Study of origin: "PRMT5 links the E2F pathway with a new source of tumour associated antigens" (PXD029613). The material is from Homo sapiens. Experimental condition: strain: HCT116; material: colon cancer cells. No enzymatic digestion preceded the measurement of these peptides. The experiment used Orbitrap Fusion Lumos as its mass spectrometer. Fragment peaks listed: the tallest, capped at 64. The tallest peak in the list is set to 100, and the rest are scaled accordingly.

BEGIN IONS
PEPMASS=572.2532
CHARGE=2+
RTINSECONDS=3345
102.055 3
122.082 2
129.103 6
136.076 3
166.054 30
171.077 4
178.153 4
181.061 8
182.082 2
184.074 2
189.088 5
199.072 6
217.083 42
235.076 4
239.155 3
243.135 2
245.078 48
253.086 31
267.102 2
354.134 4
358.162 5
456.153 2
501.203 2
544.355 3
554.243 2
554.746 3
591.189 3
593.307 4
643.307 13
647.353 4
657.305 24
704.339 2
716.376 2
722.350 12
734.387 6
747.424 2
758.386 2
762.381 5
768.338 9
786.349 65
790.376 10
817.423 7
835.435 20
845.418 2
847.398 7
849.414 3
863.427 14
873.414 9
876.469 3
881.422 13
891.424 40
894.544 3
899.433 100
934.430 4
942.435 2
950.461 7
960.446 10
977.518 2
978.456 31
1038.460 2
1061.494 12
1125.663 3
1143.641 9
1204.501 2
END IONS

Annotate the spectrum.
102.055 [imm(E)]; 166.054 [y1]; 189.088 [y2-CH4SO]; 217.083 [a2]; 235.076 [y2-H2O]; 243.135 [internal EL]; 245.078 [b2]; 253.086 [y2]; 354.134 [y3]; 358.162 [b3]; 501.203 [y4]; 593.307 [y5-CH4SO]; 643.307 [b5]; 657.305 [y5]; 722.350 [y6-CH4SO]; 762.381 [a6]; 768.338 [y6-H2O]; 786.349 [y6]; 790.376 [b6]; 835.435 [y7-CH4SO]; 863.427 [a7]; 873.414 [b7-H2O]; 881.422 [y7-H2O]; 891.424 [b7]; 899.433 [y7]; 950.461 [a8]; 960.446 [b8-H2O]; 978.456 [b8]

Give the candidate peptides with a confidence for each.
DELERFTSM(+15.99)
Confidence: 99%

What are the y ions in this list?
y1, y2, y3, y4, y5, y6 and y7.

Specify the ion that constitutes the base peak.
Assignment for m/z 899.433: y7, i.e. the last 7 residues (LERFTSM), charge 1+.